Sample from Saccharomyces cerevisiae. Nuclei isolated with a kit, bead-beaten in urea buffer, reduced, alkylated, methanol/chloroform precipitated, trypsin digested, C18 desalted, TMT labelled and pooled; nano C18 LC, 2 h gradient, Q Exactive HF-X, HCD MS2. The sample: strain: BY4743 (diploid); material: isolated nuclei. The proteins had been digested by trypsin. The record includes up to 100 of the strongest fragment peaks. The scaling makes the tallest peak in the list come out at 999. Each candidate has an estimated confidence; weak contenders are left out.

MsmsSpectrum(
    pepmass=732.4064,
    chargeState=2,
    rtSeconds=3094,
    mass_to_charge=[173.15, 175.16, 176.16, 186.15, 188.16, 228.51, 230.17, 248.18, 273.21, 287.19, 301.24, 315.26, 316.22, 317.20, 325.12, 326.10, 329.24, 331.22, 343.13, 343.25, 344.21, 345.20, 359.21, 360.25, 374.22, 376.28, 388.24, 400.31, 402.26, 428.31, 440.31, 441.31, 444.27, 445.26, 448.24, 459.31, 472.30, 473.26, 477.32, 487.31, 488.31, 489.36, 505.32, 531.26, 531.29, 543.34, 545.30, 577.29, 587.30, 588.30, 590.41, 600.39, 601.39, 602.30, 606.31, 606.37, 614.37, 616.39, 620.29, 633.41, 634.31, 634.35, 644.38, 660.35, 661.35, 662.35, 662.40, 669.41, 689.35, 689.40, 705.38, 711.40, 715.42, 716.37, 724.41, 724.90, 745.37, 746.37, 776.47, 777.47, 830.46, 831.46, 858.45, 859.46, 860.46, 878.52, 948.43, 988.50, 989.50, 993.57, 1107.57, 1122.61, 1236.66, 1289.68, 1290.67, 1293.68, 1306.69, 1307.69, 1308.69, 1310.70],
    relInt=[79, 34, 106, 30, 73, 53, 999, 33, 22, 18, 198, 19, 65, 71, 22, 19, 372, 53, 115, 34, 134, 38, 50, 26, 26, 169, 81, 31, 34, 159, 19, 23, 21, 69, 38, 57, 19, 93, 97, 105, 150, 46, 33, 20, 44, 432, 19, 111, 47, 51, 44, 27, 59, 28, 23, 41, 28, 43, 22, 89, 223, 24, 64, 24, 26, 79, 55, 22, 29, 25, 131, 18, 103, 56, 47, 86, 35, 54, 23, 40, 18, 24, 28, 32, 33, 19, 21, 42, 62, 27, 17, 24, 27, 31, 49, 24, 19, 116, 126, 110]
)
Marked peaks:
- tag ion, 230.17
- a1, 316.22
- b1, 344.21
- y1, 376.28
- a2, 445.26
- y2-H2O, 459.31
- b2, 473.26
- y2, 477.32
- b3, 587.30
- y3, 606.37
- b5, 745.37
- y5, 776.47
- a6, 830.46
- b6, 858.45
Matches:
* (+229.16)-NENTGIETK(+229.16) - 0.90
Molecular formula: C56[13C]8H108N14[15N]2O22 | Calculated monoisotopic mass: 1462.8033 Da | Precursor mass error: -3.5 ppm | Matched intensity: 27% | Cleavages seen: 8 of 8 | From protein: Endosomal protein P24B (EMP24, P32803) | Residues: 102-110 | Protein's organism: Saccharomyces cerevisiae